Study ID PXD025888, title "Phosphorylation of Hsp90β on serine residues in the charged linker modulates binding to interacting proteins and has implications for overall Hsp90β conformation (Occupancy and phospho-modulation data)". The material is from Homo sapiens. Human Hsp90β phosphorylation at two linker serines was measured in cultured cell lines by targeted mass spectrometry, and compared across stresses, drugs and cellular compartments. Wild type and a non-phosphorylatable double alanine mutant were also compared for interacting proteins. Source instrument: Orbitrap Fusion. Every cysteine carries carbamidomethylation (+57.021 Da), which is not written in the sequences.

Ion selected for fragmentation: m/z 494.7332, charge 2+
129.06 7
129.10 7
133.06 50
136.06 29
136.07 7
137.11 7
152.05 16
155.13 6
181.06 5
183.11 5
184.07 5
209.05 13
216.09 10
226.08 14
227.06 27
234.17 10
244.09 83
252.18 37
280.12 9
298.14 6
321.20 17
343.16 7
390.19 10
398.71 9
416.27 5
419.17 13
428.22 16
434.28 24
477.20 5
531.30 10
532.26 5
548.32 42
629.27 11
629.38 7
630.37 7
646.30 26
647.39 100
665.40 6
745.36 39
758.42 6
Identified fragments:
y1+ +K[+8.0142]: 155.13
y2+ +P: 252.18
y3+ +S[+79.9663]: 419.17
y4+ +L: 532.26
y5+ +N: 646.30
y6+ +V: 745.36
b2+ +DQ: 244.09
b3+ +V: 343.16
y1-H2O+: 137.11
y2-H2O+: 234.17
y3-H3PO4+: 321.20
y4-H3PO4+: 434.28
y5-H3PO4+: 548.32
y5-NH3+: 629.27
y6-H3PO4+: 647.39
b2-H2O+: 226.08
b2-NH3+: 227.06
Best candidate: DQVNLS[+79.9663]PK[+8.0142], 99%
Calculated mass: 987.4518 Da
Error: +0.1 ppm
Matched intensity: 65%
Organism: Homo sapiens
Measured neutral mass: 987.452 Da
Order not fixed by the main ion series: D1-Q2